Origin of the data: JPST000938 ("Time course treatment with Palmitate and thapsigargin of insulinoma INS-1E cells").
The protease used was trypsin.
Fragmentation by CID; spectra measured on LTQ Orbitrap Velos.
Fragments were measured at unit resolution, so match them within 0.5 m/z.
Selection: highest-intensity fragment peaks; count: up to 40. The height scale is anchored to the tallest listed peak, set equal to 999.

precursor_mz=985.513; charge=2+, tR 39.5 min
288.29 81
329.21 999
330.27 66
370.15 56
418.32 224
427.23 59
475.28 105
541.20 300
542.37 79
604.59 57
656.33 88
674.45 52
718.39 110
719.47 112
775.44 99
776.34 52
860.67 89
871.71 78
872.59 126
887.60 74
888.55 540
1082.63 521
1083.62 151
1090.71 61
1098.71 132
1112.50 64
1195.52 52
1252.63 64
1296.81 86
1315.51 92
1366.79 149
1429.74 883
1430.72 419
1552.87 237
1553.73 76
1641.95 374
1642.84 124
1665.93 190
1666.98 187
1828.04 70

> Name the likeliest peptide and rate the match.
1. [iTRAQ8plex]-LGENGLPISEDPDGPR: 99%

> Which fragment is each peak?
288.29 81 n/a
329.21 999 y3
330.27 66 n/a
370.15 56 n/a
418.32 224 b1
427.23 59 y4-NH3
475.28 105 b2
541.20 300 y5
542.37 79 y5 isotope
604.59 57 n/a
656.33 88 y6
674.45 52 n/a
718.39 110 b4
719.47 112 n/a
775.44 99 b5
776.34 52 b5 isotope
860.67 89 a6
871.71 78 b6-NH3
872.59 126 y8
887.60 74 n/a
888.55 540 b6
1082.63 521 y10
1083.62 151 y10 isotope
1090.71 61 n/a
1098.71 132 b8
1112.50 64 n/a
1195.52 52 y11
1252.63 64 y12
1296.81 86 b10-H2O
1315.51 92 n/a
1366.79 149 y13
1429.74 883 b11
1430.72 419 b11 isotope
1552.87 237 y15
1553.73 76 y15 isotope
1641.95 374 b13
1642.84 124 b13 isotope
1665.93 190 n/a
1666.98 187 n/a
1828.04 70 n/a

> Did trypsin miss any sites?
It has none.

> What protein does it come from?
POZ (BTB) and AT hook containing zinc finger 1 (Patz1, A0A0G2K420, Rattus norvegicus), residues 331 to 346.

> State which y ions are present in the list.
y3, y5, y6, y8, y10, y11, y12, y13 and y15.